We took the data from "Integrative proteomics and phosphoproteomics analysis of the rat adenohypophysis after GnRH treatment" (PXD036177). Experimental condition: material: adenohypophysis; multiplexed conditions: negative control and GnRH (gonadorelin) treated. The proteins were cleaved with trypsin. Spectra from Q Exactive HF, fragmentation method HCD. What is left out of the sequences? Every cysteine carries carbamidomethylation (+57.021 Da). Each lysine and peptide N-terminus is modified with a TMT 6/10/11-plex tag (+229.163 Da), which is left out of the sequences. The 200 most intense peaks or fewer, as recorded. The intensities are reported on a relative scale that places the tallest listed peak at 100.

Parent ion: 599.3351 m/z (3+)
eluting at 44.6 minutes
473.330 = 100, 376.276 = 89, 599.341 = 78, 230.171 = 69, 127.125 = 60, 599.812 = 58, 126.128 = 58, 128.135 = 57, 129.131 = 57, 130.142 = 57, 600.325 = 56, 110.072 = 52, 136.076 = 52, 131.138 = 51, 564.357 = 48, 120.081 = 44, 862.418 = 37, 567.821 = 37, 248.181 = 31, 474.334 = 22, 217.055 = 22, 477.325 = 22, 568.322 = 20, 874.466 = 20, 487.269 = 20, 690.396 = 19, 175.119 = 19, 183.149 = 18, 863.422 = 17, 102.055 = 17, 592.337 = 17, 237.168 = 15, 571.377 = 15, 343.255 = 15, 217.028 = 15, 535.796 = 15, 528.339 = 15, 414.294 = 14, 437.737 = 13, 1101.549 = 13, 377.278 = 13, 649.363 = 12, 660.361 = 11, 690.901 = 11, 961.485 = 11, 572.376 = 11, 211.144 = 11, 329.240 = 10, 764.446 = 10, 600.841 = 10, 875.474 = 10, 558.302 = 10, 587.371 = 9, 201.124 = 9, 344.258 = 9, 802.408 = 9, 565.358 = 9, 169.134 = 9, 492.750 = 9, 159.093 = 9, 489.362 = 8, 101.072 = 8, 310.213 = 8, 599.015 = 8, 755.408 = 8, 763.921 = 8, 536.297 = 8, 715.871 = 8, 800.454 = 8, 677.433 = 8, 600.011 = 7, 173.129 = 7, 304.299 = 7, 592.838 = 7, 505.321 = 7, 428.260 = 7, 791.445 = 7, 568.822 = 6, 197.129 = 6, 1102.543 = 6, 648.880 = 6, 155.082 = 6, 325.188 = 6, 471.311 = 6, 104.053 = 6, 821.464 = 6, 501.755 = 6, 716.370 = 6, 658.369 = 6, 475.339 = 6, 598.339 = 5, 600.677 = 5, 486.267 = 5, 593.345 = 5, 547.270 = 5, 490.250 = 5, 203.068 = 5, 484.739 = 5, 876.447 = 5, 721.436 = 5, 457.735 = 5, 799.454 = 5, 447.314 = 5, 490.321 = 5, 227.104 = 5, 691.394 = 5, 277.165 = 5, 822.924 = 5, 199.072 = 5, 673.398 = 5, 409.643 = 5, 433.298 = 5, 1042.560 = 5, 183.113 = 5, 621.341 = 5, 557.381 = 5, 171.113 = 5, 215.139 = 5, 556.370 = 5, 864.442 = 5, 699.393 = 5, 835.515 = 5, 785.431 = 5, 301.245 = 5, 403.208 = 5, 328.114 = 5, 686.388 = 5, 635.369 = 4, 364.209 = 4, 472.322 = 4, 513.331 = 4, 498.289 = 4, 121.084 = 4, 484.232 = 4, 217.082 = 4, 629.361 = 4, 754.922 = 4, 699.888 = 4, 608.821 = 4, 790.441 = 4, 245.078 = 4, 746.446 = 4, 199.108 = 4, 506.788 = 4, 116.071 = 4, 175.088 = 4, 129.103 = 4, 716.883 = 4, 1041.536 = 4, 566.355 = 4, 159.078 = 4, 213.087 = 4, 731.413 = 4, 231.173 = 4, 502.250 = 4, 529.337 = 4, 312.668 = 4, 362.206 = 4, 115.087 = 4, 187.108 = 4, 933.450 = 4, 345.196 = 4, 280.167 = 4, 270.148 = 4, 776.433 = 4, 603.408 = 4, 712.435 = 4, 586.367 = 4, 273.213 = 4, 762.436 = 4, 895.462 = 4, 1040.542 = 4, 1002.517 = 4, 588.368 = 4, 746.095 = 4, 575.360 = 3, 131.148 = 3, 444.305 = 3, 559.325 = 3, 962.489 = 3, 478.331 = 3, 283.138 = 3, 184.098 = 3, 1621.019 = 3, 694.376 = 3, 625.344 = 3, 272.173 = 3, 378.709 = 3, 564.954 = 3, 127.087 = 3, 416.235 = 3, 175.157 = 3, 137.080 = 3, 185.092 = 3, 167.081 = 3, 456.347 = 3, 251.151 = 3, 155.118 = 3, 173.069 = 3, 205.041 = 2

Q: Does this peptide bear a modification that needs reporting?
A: No, none.

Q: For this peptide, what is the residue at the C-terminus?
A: K, that is, lysine.

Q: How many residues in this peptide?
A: Its length is 13 residues.

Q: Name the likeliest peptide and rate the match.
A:
  MEGLSDVASISTK	99%

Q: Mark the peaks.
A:
Imm-E 102.055
Imm-M 104.053
reporter 126.128
reporter 127.125
reporter 128.135
reporter 129.131
reporter 130.142
reporter 131.138
reporter 131.148
intact tag 230.171
intact tag M+1 231.173
y1 376.276
y1 M+1 377.278
y2 477.325
y2 M+1 478.331
b2 490.250
b3 547.270
y3 564.357
y3 M+1 565.358
b4 660.361
y4 677.433
y6 835.515
b6 862.418
b6 M+1 863.422
b7 961.485
b7 M+1 962.489
b9-H2O 1101.549
b9-H2O M+1 1102.543

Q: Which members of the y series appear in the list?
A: y1, y2, y3, y4 and y6.

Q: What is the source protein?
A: StAR-related lipid transfer protein 4 (Stard4, D3Z9I9), residues 17 to 29.

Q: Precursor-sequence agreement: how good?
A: Taking 599.3340 as the calculated m/z, the error equals +1.8 ppm.

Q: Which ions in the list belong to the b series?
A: b2, b3, b4, b6 and b7.